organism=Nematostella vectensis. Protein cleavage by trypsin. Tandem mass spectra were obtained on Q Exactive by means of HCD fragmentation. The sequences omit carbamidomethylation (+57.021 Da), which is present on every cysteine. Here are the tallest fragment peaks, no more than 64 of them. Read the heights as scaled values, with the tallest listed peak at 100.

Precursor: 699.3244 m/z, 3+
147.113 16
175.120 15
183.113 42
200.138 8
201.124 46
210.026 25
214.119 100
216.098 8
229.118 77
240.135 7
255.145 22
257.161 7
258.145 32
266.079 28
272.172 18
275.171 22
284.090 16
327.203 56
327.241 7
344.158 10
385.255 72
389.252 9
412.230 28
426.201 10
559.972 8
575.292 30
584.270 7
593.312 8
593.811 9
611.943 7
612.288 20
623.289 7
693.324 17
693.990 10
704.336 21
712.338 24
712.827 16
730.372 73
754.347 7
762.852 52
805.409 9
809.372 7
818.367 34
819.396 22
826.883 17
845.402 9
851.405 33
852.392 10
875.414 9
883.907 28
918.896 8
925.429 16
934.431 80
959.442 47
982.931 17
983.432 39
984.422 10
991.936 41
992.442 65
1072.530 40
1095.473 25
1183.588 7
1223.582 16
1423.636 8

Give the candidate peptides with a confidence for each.
LDTNQTAEKDEFEYHQK
Match confidence: secure
Alternative assignments: -

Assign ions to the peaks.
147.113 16 y1
175.120 15 ?
183.113 42 ?
200.138 8 ?
201.124 46 a2
210.026 25 ?
214.119 100 ?
216.098 8 internal TN
229.118 77 b2
240.135 7 ?
255.145 22 ?
257.161 7 y2-H2O
258.145 32 y2-NH3
266.079 28 ?
272.172 18 ?
275.171 22 y2
284.090 16 ?
327.203 56 ?
327.241 7 ?
344.158 10 y5-NH3²⁺
385.255 72 ?
389.252 9 ?
412.230 28 y3
426.201 10 y6²⁺
559.972 8 ?
575.292 30 y4
584.270 7 ?
593.312 8 ?
593.811 9 ?
611.943 7 ?
612.288 20 y9²⁺
623.289 7 b11²⁺
693.324 17 parent-H2O³⁺
693.990 10 ?
704.336 21 y5
712.338 24 y11²⁺
712.827 16 ?
730.372 73 ?
754.347 7 y12-NH3²⁺
762.852 52 y12²⁺
805.409 9 ?
809.372 7 ?
818.367 34 y13-NH3²⁺
819.396 22 ?
826.883 17 y13²⁺
845.402 9 ?
851.405 33 y6
852.392 10 ?
875.414 9 ?
883.907 28 y14²⁺
918.896 8 ?
925.429 16 y15-H2O²⁺
934.431 80 y15²⁺
959.442 47 ?
982.931 17 y16-H2O²⁺
983.432 39 y16-NH3²⁺
984.422 10 ?
991.936 41 y16²⁺
992.442 65 y16²⁺ isotope
1072.530 40 ?
1095.473 25 y8
1183.588 7 ?
1223.582 16 y9
1423.636 8 y11